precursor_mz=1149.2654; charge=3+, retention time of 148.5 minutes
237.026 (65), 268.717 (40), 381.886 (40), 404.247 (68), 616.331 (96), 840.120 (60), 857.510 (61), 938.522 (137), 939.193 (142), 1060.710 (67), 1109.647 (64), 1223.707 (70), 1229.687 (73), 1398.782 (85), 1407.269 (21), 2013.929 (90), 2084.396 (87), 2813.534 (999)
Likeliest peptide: EASTDEPGVNDLFTVGTVASILQMLKLPDGTVK (prob. 0.60)
Precursor neutral mass: 3444.774 Da
Identified fragments: {"404.247": "y4", "616.331": "y6", "857.510": "y8", "1109.647": "y21++", "1223.707": "y23++", "1229.687": "y11", "1398.782": "y27-NH3++", "1407.269": "y27++", "2813.534": "y27"}

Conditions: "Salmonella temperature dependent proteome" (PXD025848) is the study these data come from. organism=Salmonella enterica subsp. enterica serovar Typhimurium str. 14028S. Protease: trypsin. Spectrometer: Q Exactive.